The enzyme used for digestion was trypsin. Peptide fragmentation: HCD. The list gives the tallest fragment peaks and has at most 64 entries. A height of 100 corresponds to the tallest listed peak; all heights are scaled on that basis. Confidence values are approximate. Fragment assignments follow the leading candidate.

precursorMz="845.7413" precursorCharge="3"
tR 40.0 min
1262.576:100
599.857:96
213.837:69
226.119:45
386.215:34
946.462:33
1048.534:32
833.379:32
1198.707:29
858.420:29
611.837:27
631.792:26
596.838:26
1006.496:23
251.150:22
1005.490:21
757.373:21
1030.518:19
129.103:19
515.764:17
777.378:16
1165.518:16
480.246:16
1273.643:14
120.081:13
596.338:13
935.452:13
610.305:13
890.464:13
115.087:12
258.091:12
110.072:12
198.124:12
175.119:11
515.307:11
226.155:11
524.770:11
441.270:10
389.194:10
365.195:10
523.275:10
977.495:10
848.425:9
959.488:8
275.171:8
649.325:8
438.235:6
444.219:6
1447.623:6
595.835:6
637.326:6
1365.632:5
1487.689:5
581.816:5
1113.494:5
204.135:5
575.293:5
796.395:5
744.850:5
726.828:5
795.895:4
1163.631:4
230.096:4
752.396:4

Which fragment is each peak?
110.07	H immonium
120.08	F immonium
175.12	y1
198.12	PQ-CO internal
226.12	PQ internal
230.10	PC[Carbamidomethyl]-CO internal
251.15	b2
258.09	PC[Carbamidomethyl] internal
365.20	b3
386.22	y3
389.19	b6++
480.25	b8-H2O++
515.76	b9-H2O++
523.28	y4
524.77	b9++
610.31	y5
631.79	y10++
637.33	b11++
649.33	b5
757.37	y6
777.38	b6
858.42	y7
890.46	b7
959.49	b8-H2O
977.50	b8
1005.49	y8
1006.50	y8 iso1
1030.52	b9-H2O
1048.53	b9
1165.52	y9
1262.58	y10
1273.64	b11
1487.69	y12

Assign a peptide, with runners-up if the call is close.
{"LHNFHQLSAPQPC[Carbamidomethyl]FTFSHPNR": 0.99}

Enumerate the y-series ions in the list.
y1, y3, y4, y5, y6, y7, y8, y9, y10 and y12.

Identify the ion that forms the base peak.
The signal at m/z 1262.576 is annotated y10: the last 10 residues (PCFTFSHPNR), charge 1+.

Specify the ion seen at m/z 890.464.
m/z 890.464 represents b7, namely the first 7 residues (LHNFHQL), charge 1+.